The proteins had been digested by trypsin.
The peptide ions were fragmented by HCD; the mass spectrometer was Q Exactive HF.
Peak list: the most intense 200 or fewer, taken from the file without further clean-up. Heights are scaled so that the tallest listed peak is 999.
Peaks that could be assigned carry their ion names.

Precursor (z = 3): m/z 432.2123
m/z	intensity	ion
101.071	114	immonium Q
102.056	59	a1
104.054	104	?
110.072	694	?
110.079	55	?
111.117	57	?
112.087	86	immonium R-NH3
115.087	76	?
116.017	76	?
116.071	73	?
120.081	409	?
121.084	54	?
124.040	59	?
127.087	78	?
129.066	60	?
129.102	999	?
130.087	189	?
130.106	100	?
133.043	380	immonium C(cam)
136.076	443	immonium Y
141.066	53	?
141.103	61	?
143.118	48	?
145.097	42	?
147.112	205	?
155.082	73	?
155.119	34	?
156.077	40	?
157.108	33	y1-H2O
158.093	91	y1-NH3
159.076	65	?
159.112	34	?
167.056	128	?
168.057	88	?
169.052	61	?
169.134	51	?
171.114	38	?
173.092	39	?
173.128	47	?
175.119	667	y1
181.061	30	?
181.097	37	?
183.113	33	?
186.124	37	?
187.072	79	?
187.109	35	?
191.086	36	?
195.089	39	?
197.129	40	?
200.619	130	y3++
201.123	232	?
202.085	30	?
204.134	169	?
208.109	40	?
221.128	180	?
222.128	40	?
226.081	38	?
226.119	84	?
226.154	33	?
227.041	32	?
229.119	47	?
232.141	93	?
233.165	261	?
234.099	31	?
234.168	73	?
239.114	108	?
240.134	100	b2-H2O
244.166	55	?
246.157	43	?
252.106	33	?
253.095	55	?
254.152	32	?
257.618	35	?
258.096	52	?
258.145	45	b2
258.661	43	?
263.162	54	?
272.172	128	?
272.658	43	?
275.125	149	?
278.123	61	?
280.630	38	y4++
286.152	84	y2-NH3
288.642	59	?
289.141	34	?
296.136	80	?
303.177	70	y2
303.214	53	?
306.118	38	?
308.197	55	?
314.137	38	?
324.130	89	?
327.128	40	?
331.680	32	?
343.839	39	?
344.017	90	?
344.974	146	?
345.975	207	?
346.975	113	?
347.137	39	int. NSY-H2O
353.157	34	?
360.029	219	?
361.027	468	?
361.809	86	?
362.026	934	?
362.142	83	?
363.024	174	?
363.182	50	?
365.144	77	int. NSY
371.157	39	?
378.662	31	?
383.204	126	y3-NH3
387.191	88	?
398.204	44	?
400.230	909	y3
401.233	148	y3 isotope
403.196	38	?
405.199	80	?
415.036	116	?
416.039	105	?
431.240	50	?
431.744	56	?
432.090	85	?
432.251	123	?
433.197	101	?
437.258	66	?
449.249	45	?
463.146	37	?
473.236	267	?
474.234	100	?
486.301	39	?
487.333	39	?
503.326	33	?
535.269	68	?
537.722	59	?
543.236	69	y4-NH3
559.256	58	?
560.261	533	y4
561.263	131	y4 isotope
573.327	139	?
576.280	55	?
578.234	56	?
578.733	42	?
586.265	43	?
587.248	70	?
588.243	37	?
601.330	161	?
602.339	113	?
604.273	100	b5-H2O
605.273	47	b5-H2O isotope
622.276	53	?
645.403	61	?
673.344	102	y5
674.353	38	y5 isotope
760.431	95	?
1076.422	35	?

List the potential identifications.
1) EKNSYIC[Carbamidomethyl]PQR 99%

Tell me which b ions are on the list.
b2.

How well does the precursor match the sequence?
+1.2 ppm, based on a calculated m/z of 432.2118.